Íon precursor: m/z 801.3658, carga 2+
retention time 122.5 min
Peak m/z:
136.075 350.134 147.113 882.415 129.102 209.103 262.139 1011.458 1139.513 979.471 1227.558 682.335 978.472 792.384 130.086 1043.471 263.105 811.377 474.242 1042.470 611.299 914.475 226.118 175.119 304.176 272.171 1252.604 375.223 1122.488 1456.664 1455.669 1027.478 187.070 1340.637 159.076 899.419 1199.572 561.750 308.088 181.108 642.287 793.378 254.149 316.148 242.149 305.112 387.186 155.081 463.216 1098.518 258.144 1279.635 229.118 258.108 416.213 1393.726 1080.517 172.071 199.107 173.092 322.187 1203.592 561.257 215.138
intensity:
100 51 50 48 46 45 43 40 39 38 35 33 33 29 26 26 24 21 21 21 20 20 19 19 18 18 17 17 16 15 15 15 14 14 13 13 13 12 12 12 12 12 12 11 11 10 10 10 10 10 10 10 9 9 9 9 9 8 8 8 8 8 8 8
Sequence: DAYLQEAEAHANNR (almost certain)
Modifications: none
Formula: C66H100N22O25
Monoisotopic mass: 1600.7230 Da
Intensity explained: 37%
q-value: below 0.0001
Interpreted peaks: Imm-Y = 136.075 | a2 = 159.076 | y1 = 175.119 | b2 = 187.070 | b3 = 350.134 | b4 = 463.216 | y4 = 474.242 | y10-H2O^2 = 561.257 | y10-NH3^2 = 561.750 | y5 = 611.299 | y6 = 682.335 | y7 = 811.377 | y8 = 882.415 | y9 = 1011.458 | y10-NH3 = 1122.488 | y10 = 1139.513 | y11 = 1252.604
Looks chimeric with: ENAIDRAEQAEIDK [z=2] - y1 = 147.113 | y2 = 262.139 | y3 = 375.223 | b8 = 899.419 | b9 = 1027.478 | b10 = 1098.518 | b11 = 1227.558 | b12 = 1340.637 | b13 = 1455.669

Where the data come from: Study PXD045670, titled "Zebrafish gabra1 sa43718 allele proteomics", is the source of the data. Sample origin: Danio rerio. TCA precipitation, PreOmics iST tryptic digestion, C18 nanoLC (180 min gradient), Q Exactive Plus DDA top10 positive mode, label-free spectral counts. Sample conditions: material: whole brain homogenate. Protease used: trypsin.